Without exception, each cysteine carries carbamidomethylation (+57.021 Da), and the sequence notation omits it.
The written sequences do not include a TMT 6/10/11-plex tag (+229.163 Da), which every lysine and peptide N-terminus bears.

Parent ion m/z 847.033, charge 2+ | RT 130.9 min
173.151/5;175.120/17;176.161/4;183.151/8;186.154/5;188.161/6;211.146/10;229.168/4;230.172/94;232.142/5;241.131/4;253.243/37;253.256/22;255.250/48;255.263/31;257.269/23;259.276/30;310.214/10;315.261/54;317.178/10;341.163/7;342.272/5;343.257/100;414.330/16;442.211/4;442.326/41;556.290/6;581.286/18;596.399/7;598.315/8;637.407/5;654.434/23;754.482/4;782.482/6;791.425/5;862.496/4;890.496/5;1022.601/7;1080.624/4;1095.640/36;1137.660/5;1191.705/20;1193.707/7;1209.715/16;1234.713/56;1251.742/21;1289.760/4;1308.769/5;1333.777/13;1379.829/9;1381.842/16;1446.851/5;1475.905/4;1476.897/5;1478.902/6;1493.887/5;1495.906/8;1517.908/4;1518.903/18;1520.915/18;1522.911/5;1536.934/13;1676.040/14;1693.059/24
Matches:
1. LVPGWTRPIVIGR	0.99
Chemical formula: C77[13C]4H134N21[15N]O17
Calculated monoisotopic mass: 1692.0402 Da
Bonds covered: 7 of 12
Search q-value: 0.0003
Measured neutral mass: 1692.051 Da
Order not shown by the fragments: P3-G4, T6-R7, P8-I11
Peak assignments:
175.12,y1
230.17,whole tag
232.14,y2
310.21,internal PIV
315.26,a1
341.16,internal PGW
343.26,b1
414.33,a2
442.21,internal PGWT
442.33,b2
596.40,b4
598.32,internal PGWTR
637.41,y6-NH3
654.43,y6
754.48,a5
782.48,b5
1022.60,b7-NH3
1137.66,y10-NH3
1234.71,y11-NH3
1251.74,y11
1333.78,y12-NH3
1693.06,precursor

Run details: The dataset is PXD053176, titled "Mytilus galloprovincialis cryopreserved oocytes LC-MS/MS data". The material is from Mytilus galloprovincialis. Enzyme: trypsin. MS/MS acquired on LTQ Orbitrap Elite.